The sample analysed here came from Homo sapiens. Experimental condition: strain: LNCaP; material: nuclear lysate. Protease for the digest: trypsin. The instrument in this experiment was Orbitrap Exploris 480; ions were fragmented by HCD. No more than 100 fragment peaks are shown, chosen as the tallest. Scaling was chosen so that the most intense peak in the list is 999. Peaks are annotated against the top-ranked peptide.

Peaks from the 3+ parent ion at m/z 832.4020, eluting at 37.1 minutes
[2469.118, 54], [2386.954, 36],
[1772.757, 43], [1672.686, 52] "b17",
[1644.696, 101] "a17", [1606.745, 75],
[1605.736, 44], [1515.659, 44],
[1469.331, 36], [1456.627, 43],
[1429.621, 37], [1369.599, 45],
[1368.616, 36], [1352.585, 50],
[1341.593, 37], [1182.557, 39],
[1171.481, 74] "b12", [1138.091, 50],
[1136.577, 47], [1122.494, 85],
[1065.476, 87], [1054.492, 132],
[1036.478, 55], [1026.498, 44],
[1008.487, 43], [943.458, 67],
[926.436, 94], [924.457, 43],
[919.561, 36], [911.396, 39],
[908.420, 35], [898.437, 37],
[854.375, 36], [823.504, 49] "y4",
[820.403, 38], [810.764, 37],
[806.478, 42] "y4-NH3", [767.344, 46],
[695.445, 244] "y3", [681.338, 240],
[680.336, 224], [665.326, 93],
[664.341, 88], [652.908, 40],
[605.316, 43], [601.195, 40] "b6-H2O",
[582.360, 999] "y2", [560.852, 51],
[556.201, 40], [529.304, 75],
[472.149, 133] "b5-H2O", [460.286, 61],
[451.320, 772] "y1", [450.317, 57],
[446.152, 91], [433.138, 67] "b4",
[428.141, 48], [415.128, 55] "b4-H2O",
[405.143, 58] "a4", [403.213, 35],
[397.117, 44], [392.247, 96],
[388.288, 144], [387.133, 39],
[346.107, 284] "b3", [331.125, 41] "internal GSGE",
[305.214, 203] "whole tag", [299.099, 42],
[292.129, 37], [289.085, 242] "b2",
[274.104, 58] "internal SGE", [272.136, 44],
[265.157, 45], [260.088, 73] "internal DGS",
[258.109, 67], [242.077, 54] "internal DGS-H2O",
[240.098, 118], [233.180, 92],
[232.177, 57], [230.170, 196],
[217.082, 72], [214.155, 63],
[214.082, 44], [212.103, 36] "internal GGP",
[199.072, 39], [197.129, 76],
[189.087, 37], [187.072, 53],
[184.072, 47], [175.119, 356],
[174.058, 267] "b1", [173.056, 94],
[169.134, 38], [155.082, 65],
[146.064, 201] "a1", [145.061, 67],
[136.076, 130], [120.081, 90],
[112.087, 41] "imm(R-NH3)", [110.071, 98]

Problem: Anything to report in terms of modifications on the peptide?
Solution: Yes. Modification(s): acetylation on the N-terminus and a TMTpro tag on K21.

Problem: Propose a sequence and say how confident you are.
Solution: (+42.01)-MDGSGEQPRGGGPTSSEQIMK(+304.21)
Confidence: 99%

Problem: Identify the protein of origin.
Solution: Apoptosis regulator BAX (BAX, Q07812), residues 1 to 21.

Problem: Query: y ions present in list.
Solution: y1, y2, y3 and y4.

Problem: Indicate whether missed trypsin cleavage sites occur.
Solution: Yes; the enzyme missed 1, after R9.

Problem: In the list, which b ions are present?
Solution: b1, b2, b3, b4, b12 and b17.